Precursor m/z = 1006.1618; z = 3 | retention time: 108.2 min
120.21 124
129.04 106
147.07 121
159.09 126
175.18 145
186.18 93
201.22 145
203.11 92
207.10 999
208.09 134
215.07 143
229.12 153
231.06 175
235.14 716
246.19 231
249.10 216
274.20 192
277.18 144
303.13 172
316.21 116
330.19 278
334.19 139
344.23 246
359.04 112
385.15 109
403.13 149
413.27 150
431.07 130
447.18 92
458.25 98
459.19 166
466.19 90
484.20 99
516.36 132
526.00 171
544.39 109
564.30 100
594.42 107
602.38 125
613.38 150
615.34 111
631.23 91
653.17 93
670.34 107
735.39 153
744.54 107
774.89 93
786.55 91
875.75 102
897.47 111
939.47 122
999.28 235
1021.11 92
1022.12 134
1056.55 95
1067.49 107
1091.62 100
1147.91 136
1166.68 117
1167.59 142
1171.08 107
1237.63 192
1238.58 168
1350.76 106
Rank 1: SFVDDLDIDSLSMVEIAVQTEDKYGVK (near certain)
Calculated monoisotopic mass: 3015.4634 Da | Bond coverage: 16 of 26 | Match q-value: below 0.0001 | Protein match: Meromycolate extension acyl carrier protein (acpM, A0R0B3) | Protein positions: 32-58 | Residues the ladder does not order: S1-F2, D7-I8, S10-E15, T20-D22
Fragment assignments:
| m/z | ion |
|---|---|
| 147.07 | y1 |
| 246.19 | y2 |
| 303.13 | y3 |
| 466.19 | y4 |
| 594.42 | y5 |
| 939.47 | y8 |
| 1067.49 | y9 |
| 1166.68 | y10 |
| 1237.63 | y11 |
| 1350.76 | y12 |
| 999.28 | y18^2+ |
| 1056.55 | y19^2+ |
| 1171.08 | y21^2+ |
| 235.14 | b2 |
| 334.19 | b3 |
| 564.30 | b5 |
| 229.12 | y2-NH3 |
| 316.21 | b3-H2O |
| 207.10 | a2 |
| 120.21 | imm. F |
| 1238.58 | y11 iso1 |

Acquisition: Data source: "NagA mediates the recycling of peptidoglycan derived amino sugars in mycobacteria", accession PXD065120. Sample: Mycolicibacterium smegmatis. Conditions of this sample: material: whole cells; medium: Middlebrook 7H9; time: mid-exponential phase (OD600 0.8); genotype: wild type. Protease for the digest: trypsin. Measurements were performed with Orbitrap Fusion as the instrument. MS2 resolution: low (0.5 m/z tolerance).